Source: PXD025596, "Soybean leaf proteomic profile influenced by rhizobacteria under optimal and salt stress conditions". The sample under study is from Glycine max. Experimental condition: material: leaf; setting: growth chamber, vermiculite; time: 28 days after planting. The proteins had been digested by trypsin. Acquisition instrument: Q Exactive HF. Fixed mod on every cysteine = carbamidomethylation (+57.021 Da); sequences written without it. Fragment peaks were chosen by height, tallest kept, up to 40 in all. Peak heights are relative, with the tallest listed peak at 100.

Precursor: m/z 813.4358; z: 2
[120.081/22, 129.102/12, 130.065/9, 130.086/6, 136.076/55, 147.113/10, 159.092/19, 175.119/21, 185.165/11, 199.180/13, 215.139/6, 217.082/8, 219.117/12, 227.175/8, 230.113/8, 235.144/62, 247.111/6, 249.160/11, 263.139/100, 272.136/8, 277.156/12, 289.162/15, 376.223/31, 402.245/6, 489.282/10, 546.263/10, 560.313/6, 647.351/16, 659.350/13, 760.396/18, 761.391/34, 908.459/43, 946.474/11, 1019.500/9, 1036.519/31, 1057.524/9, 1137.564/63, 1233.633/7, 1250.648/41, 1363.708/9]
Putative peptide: VYILTQFNSASLNR
ID confidence: fair
Other candidates: IYVLTQFNSASLNR, speculative
Another sequence also explains some of the peaks.
Precursor neutral mass: 1624.857 Da
Interpreted peaks (first sequence): y1 (175.12); y2 (289.16); y3 (402.25); y4 (489.28); y5 (560.31); y6 (647.35); y7 (761.39); y8 (908.46); y9 (1036.52); y10 (1137.56); y11 (1250.65); b2 (263.14); b3 (376.22); y2-NH3 (272.14); y9-NH3 (1019.50); y11-NH3 (1233.63); a2 (235.14); IL-CO internal (199.18); LT internal (215.14); IL internal (227.18); TQ internal (230.11); YI-CO internal (249.16); YI internal (277.16); immonium F (120.08); immonium Y (136.08)